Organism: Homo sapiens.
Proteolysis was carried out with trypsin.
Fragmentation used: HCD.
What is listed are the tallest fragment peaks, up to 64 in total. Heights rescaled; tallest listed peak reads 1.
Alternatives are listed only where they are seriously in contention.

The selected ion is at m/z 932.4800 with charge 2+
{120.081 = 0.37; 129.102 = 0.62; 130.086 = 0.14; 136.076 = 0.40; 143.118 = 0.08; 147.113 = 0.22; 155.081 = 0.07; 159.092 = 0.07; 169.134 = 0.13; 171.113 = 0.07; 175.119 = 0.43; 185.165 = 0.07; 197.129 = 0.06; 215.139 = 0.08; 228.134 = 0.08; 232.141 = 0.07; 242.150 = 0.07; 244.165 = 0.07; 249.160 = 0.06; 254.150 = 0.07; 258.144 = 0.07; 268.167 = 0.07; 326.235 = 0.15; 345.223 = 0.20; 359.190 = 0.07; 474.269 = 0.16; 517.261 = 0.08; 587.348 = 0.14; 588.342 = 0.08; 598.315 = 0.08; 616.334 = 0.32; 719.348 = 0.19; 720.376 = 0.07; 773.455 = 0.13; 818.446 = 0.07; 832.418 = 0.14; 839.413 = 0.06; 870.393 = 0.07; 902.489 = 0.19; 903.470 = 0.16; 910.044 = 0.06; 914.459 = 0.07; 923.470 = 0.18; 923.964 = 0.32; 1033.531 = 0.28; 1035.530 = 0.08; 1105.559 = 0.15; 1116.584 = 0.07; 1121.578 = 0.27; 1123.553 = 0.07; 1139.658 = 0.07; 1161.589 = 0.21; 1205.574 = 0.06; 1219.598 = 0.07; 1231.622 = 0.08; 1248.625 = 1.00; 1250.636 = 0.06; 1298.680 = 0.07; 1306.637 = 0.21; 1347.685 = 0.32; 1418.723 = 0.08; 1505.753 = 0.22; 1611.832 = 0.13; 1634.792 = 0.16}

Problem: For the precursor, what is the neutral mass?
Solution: Subtract 1.00728 from the m/z and multiply the result by 2: 1862.945 Da.

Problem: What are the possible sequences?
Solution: KTESAVSQMQ[Deamidated]SVIELGR (90%)

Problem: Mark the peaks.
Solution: 1248.63 -> y_11, 175.12 -> y_1, 616.33 -> b_6, 1347.69 -> y_12, 923.96 -> p-NH3^2, 1033.53 -> y_9, 1505.75 -> y_14, 1161.59 -> y_10, 345.22 -> y_3, 902.49 -> y_8, 923.47 -> p-H2O^2, 1634.79 -> y_15, 474.27 -> y_4, 587.35 -> y_5, 773.46 -> y_7, 143.12 -> int. AV-CO, 517.26 -> b_5, 1418.72 -> y_13, 598.32 -> b_6-H2O, 171.11 -> int. AV, 258.14 -> int. SAV, 232.14 -> y_2, 359.19 -> b_3